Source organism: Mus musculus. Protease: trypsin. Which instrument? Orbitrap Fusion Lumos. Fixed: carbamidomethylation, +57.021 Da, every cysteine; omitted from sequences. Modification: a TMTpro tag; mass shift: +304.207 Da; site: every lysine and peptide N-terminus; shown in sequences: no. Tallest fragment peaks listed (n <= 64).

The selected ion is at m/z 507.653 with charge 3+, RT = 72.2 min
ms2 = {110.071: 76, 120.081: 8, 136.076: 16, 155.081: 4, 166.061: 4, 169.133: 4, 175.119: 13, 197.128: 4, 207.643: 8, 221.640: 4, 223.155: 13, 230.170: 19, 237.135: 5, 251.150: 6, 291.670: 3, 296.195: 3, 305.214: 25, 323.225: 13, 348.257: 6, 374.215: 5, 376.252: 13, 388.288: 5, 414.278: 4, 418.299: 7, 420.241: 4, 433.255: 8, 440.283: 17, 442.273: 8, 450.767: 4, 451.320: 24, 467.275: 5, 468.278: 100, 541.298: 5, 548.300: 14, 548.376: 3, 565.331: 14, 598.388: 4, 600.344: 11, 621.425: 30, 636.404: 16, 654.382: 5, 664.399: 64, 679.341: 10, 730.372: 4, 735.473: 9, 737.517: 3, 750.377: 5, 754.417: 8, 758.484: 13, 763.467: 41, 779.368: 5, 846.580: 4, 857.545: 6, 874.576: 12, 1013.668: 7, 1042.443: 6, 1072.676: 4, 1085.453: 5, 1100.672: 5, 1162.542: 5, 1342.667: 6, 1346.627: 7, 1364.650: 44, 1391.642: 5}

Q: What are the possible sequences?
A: YPVVHIGK
Reliability: 0.99

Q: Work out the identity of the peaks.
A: 110.071 is imm H, 136.076 is imm Y, 169.133 is PV-CO internal, 197.128 is PV internal, 223.155 is HI-CO internal, 237.135 is VH internal, 251.150 is HI internal, 296.195 is PVV internal, 305.214 is whole tag, 433.255 is PVVH internal, 440.283 is a_1, 450.767 is b_5 2+, 451.320 is y_1, 468.278 is b_1, 565.331 is b_2, 621.425 is y_3, 636.404 is a_3, 664.399 is b_3, 735.473 is a_4, 758.484 is y_4, 763.467 is b_4, 857.545 is y_5

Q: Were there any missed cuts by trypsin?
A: There are none.

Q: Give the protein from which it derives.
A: Procollagen-lysine,2-oxoglutarate 5-dioxygenase 2 (Plod2, Q9R0B9), residues 154 to 161.

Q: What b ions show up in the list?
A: b1, b2, b3, b4 and b5.